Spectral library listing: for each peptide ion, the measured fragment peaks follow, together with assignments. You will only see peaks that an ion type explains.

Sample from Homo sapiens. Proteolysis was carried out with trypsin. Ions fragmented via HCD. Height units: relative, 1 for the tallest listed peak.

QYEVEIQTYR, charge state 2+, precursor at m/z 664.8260
101.071 (0.194)[a1]  102.055 (0.302)[E immonium]  136.075 (0.417)[Y immonium]  158.092 (0.076)[y1-NH3]  175.118 (0.354)[y1]  201.123 (0.152)[internal EV-CO]  229.117 (0.198)[internal EV]  264.133 (0.427)[a2]  274.118 (0.315)[b2-H2O]  275.100 (0.346)[b2-NH3]
292.129 (0.159)[b2]  338.181 (0.116)[y2]  403.157 (0.261)[b3-H2O]  404.143 (0.410)[b3-NH3]  421.171 (0.143)[b3]  439.229 (0.230)[y3]  502.228 (0.119)[b4-H2O]  503.213 (0.124)[b4-NH3]  550.262 (0.083)[y4-NH3]  567.287 (0.473)[y4]
631.268 (0.100)[b5-H2O]  655.820 (1.000)[precursor-H2O++]  662.356 (0.075)[y5-H2O]  680.370 (0.583)[y5]  791.408 (0.095)[y6-H2O]  809.413 (0.932)[y6]  908.481 (0.560)[y7]  1019.503 (0.091)[y8-H2O]  1037.524 (0.651)[y8]  1200.580 (0.081)[y9]
How sure: almost certain

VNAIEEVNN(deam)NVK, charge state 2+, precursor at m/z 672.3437
129.103 (0.025)[y1-H2O]  130.087 (0.032)[y1-NH3]  147.113 (0.048)[y1]  157.134 (0.097)[internal AI-CO]  158.093 (0.054)[internal NA-CO]  185.128 (0.040)[internal AI]  186.088 (0.089)[internal NA]  186.123 (0.059)[a2]  197.092 (0.180)[b2-NH3]  214.119 (1.000)[b2]
230.077 (0.056)[internal NN(deam)]  241.082 (0.023)[internal EE-H2O]  243.134 (0.041)[internal IE]  246.181 (0.030)[y2]  259.092 (0.028)[internal EE]  267.145 (0.079)[b3-H2O]  268.128 (0.049)[b3-NH3]  285.156 (0.914)[b3]  299.172 (0.102)[internal NAI]  329.145 (0.023)[internal VNN(deam)]
340.151 (0.026)[internal EEV-H2O]  343.198 (0.035)[y3-NH3]  344.119 (0.047)[internal NN(deam)N]  358.161 (0.023)[internal EEV]  360.224 (0.140)[y3]  370.245 (0.082)[a4]  398.240 (0.031)[b4]  428.215 (0.025)[internal NAIE]  443.187 (0.067)[internal VNN(deam)N]  475.252 (0.094)[y4]
572.271 (0.054)[y5-NH3]  589.294 (0.239)[y5]  688.363 (0.259)[y6]  799.397 (0.060)[y7-H2O]  817.406 (0.297)[y7]  928.438 (0.193)[y8-H2O]  946.449 (0.735)[y8]  1059.532 (0.270)[y9]  1130.570 (0.226)[y10]  1244.611 (0.025)[y11]
How sure: almost certain

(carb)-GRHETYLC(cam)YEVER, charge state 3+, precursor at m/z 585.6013
133.043 (0.301)[C(cam) immonium]  136.075 (1.000)[Y immonium]  175.119 (0.612)[y1]  257.135 (0.134)[b2]  265.118 (0.097)[internal TY]  303.640 (0.307)[b5-H2O++]  312.644 (0.313)[b5++]  385.172 (0.190)[b6-H2O++]  394.177 (0.162)[b6++]  394.196 (0.077)[b3]
403.229 (0.223)[y3]  523.240 (0.073)[b4]  532.271 (0.331)[y4]  606.275 (0.119)[b5-H2O]  624.284 (0.249)[b5]  695.333 (0.439)[y5]  759.357 (0.107)[a6]  787.348 (0.368)[b6]  855.366 (0.625)[y6]  872.432 (0.168)[a7]
900.429 (0.140)[b7]  968.450 (0.198)[y7]  1131.502 (0.075)[y8]
How sure: almost certain